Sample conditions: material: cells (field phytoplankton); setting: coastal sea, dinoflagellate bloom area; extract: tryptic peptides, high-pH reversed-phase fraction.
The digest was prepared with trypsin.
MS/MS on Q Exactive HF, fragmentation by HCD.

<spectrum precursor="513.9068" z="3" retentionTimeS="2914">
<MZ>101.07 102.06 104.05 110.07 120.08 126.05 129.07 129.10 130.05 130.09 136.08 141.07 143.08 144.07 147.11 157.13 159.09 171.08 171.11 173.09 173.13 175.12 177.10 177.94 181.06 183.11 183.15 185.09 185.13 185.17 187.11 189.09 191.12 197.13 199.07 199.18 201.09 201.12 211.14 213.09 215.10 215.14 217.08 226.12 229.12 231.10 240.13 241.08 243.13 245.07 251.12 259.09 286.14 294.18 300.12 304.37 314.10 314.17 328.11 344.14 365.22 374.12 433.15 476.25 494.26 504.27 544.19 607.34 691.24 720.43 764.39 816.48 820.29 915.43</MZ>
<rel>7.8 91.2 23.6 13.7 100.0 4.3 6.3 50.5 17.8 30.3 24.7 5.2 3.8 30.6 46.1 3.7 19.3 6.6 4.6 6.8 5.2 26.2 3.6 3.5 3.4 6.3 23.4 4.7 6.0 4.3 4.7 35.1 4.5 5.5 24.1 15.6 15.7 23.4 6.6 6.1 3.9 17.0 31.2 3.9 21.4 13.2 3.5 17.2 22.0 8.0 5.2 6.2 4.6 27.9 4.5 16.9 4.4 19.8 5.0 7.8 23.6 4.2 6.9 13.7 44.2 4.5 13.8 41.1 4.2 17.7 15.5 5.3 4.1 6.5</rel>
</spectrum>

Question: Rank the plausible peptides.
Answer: DTDTEEELIEAFK
Estimated probability: 99%

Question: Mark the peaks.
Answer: 102.06 (imm(E)) | 120.08 (imm(F)) | 129.10 (y1-H2O) | 130.09 (y1-NH3) | 147.11 (y1) | 173.09 (internal EA-CO) | 183.11 (y3 2+) | 189.09 (a2) | 199.07 (b2-H2O) | 201.09 (internal EA) | 213.09 (internal TE-H2O) | 215.14 (internal EL-CO) | 217.08 (b2) | 231.10 (internal TE) | 241.08 (internal EE-H2O) | 243.13 (internal EL) | 259.09 (internal EE) | 294.18 (y2) | 314.10 (b3-H2O) | 314.17 (internal IEA) | 365.22 (y3) | 433.15 (b4) | 476.25 (y4-H2O) | 494.26 (y4) | 544.19 (b5-H2O) | 607.34 (y5) | 691.24 (b6) | 720.43 (y6) | 820.29 (b7)

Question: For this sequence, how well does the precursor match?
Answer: The calculated value is m/z 513.9069, and the resulting error is -0.1 ppm.

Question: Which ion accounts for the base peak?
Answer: At m/z 120.08 the ion is imm(F), which denotes the immonium ion of phenylalanine.

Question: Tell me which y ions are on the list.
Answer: y1, y2, y3, y4, y5 and y6.

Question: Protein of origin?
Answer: Calmodulin (A0A860MXI6, Prorocentrum micans), residues 79 to 91; the same sequence is also encoded elsewhere (other genes: 3).